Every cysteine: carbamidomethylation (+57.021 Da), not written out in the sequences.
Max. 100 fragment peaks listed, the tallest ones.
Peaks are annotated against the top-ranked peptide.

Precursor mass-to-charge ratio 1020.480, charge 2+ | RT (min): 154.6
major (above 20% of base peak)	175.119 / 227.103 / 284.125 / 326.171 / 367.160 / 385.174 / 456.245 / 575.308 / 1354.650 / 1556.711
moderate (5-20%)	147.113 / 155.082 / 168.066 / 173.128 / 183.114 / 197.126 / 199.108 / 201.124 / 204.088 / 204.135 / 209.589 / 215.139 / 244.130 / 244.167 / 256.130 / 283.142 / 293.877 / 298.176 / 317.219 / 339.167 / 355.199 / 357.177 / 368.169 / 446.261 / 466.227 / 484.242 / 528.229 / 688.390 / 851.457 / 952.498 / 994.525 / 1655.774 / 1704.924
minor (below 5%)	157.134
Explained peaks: 147.113 y1+ | 204.135 y2+ | 317.219 y3+ | 446.261 y4+ | 575.308 y5+ | 688.390 y6+ | 851.457 y7+ | 952.498 y8+ | 1354.650 y12+ | 1556.711 y14+ | 1655.774 y15+ | 256.130 b3+ | 385.174 b4+ | 484.242 b5+ | 367.160 b4-H2O+ | 466.227 b5-H2O+ | 357.177 a4+ | 456.245 a5+ | 155.082 int GP | 199.108 int PE-CO | 227.103 int PE | 284.125 int GPE | 326.171 int PEV | 528.229 int PEVSD
First choice: TGPEVSDPMSSTYIEELGK
Estimated probability: 0.98
Runners-up: none in contention
Mods: none; Monoisotopic mass: 2038.9405 Da; Intensity explained: 78%; Cleavages seen: 12 of 18; Protein match: Calpastatin (CAST, P20810); Position in protein: 178-196; Species: Homo sapiens

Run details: Organism(s): Homo sapiens. Sample details: material: colon mucosa biopsy (sigmoid); clinical group: ulcerative colitis (non-inflamed tissue); method: nanoLC C18, Q Exactive Plus, positive DDA, label-free. Fragmented by HCD.